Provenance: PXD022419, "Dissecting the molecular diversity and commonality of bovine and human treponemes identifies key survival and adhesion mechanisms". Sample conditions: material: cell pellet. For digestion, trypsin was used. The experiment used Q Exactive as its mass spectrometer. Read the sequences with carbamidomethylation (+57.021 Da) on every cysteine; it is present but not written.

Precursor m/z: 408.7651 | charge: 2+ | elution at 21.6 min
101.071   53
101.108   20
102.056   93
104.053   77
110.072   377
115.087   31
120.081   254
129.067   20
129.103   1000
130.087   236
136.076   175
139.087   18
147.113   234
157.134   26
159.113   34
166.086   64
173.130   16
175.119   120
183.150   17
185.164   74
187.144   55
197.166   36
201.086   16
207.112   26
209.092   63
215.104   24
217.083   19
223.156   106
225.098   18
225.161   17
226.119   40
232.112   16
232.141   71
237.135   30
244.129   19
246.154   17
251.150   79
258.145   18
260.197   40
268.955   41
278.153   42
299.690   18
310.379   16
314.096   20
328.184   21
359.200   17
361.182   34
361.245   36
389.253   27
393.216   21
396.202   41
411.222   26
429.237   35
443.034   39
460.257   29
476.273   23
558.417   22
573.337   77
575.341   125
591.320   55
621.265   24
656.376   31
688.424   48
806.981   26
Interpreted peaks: 129.103 [y1-H2O], 130.087 [y1-NH3], 147.113 [y1], 575.341 [y5], 688.424 [y6], 260.197 [y2], 361.245 [y3], 476.273 [y4], 101.108 [a1], 225.161 [b2-NH3]
Shortlist:
1) KIVDTIK [almost certain]
Chemical formula: C37H69N9O11 | Calculated monoisotopic mass: 815.5117 Da | Matched intensity: 39% | Neutral mass: 815.516 Da | Order not shown by the fragments: none